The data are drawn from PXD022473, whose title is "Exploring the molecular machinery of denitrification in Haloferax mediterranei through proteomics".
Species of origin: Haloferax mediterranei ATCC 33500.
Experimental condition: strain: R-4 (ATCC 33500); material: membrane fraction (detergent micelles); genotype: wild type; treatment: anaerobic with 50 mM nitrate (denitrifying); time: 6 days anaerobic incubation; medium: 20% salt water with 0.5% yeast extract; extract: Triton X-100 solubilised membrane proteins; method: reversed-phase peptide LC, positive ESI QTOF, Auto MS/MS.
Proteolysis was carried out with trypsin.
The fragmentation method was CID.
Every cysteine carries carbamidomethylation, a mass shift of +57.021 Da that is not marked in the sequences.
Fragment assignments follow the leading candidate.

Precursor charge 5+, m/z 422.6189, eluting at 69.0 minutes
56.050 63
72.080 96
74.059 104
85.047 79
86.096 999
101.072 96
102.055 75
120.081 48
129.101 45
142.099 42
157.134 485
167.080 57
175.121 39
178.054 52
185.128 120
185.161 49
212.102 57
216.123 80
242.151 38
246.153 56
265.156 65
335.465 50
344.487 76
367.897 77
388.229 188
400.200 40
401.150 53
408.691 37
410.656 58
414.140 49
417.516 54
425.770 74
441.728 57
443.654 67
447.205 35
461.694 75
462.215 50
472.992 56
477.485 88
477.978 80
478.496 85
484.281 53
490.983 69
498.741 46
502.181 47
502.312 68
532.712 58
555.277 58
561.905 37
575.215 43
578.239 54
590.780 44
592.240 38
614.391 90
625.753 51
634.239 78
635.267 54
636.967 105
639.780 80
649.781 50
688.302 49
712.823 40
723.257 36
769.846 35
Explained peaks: 175.12 [y1 +R]; 388.23 [y3 +NV]; 614.39 [y5 +LI]; 498.74 [y8^2 +D(+37.95)TQ]; 555.28 [y9^2 +I]; 185.13 [b2 +AI]; 484.28 [y4-NH3]; 157.13 [a2]; 242.15 [int(IQ)]; 72.08 [immonium V]; 74.06 [immonium T]; 86.10 [immonium L/I]
Best match: AIQTLKDDDIDTQLINVR with a calcium ion in place of two protons (+37.947 Da) (unlocalised)
Estimated confidence: long shot
Precursor neutral mass: 2108.058 Da